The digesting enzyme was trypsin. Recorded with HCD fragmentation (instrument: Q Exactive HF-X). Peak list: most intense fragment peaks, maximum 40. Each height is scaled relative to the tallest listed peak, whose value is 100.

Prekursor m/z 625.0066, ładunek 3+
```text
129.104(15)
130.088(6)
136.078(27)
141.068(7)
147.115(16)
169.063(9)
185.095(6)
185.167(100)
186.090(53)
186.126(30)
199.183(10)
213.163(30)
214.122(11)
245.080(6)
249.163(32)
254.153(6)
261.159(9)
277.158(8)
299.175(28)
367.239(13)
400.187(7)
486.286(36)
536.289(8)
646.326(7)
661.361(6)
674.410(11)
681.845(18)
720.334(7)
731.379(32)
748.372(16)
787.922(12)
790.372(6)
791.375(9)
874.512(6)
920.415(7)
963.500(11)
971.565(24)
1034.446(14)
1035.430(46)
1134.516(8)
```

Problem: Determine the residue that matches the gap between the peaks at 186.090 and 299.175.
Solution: A difference of 113.085 is observed; it matches leucine or isoleucine (L/I), residue mass 113.084.

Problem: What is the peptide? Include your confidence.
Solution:
1) ANLIVANDVSKPDAGFNK, near certain

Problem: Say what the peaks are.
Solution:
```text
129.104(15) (y1-H2O)
130.088(6) (y1-NH3)
136.078(27) (unassigned)
141.068(7) (unassigned)
147.115(16) (y1)
169.063(9) (b2-NH3)
185.095(6) (unassigned)
185.167(100) (unassigned)
186.090(53) (b2)
186.126(30) (unassigned)
199.183(10) (unassigned)
213.163(30) (unassigned)
214.122(11) (unassigned)
245.080(6) (unassigned)
249.163(32) (unassigned)
254.153(6) (unassigned)
261.159(9) (y2)
277.158(8) (unassigned)
299.175(28) (b3)
367.239(13) (unassigned)
400.187(7) (internal VAND)
486.286(36) (unassigned)
536.289(8) (y5)
646.326(7) (y12(2+))
661.361(6) (unassigned)
674.410(11) (unassigned)
681.845(18) (y13(2+))
720.334(7) (unassigned)
731.379(32) (y14(2+))
748.372(16) (y7)
787.922(12) (y15(2+))
790.372(6) (unassigned)
791.375(9) (unassigned)
874.512(6) (unassigned)
920.415(7) (unassigned)
963.500(11) (y9)
971.565(24) (unassigned)
1034.446(14) (unassigned)
1035.430(46) (unassigned)
1134.516(8) (unassigned)
```

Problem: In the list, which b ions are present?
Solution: b2 and b3.

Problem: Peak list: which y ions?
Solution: y1, y2, y5, y7, y9, y12, y13, y14 and y15.

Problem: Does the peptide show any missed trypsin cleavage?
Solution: Count: 0.